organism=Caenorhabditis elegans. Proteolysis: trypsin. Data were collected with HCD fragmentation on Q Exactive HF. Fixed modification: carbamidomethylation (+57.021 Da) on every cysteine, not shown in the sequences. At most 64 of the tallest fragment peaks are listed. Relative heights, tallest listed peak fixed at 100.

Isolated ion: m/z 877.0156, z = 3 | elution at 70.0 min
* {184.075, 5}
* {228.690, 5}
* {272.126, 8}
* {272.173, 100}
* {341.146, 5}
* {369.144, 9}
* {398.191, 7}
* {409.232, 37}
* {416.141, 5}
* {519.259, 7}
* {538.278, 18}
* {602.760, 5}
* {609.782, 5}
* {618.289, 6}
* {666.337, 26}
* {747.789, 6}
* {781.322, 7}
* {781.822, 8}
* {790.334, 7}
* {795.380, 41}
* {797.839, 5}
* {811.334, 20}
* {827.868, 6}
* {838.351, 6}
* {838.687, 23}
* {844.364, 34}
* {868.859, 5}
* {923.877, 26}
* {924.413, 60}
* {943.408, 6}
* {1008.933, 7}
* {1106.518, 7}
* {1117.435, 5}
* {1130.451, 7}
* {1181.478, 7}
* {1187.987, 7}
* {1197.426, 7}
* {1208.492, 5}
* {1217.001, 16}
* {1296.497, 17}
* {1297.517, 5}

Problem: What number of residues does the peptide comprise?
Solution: Its length is 22 residues.

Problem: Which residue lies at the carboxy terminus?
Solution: Arginine, written R.

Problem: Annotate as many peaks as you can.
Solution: 272.17 is y2, 409.23 is y3, 538.28 is y4, 666.34 is y5, 795.38 is y6, 398.19 is y6 2+, 924.41 is y7, 519.26 is y8 2+, 602.76 is y9 2+, 272.13 is b3, 1181.48 is b11, 1296.50 is b12, 1106.52 is y9-H3PO4, 618.29 is y10-H3PO4 2+, 797.84 is y13-H3PO4 2+, 923.88 is y15-H3PO4 2+, 1008.93 is y17-H3PO4 2+, 1187.99 is y20-H3PO4 2+, 369.14 is b4-NH3, 747.79 is b14-H3PO4 2+, 868.86 is b16-H3PO4 2+, 1130.45 is b20-H3PO4 2+, 844.36 is precursor-H3PO4 3+, 416.14 is int. GDNE

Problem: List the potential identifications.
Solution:
  VGDNEGIHDDEDES(+79.97)LEEQEHPR (very strong, 99%)

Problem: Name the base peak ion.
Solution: That peak, m/z 272.173, is y2: the last 2 residues (PR), charge 1+.

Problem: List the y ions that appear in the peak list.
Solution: y2, y3, y4, y5, y6, y7, y8 and y9.

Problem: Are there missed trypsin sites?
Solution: Missed sites: 0.

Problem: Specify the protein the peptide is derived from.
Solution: Papilin (mlt-11, B9WRT9), residues 1659 to 1680.